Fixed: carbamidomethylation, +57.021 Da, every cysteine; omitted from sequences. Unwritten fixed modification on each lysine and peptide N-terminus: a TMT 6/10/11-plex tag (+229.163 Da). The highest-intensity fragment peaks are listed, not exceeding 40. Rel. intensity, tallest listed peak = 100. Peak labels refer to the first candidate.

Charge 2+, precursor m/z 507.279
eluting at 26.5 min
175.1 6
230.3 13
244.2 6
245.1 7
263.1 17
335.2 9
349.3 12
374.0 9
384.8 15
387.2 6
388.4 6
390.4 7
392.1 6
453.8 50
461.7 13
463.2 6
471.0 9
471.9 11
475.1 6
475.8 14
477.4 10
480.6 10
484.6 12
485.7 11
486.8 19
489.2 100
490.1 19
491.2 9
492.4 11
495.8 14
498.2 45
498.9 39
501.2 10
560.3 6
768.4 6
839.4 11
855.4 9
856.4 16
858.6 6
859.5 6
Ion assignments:
ion	m/z
y1	175.1
b5 2+	384.8
parent-H2O 2+	498.2
b3	560.3
b5	768.4
b6	839.4
Proposed peptides:
1. AVCHAAR [more likely than not]
Measured neutral mass: 1012.543 Da

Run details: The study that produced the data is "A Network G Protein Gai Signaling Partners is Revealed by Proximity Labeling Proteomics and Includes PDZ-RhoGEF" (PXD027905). Sample from Homo sapiens. The proteins were cleaved with trypsin. Instrument used: Orbitrap Fusion. Fragmentation used: CID. Expect fragment mass errors of up to 0.5 m/z.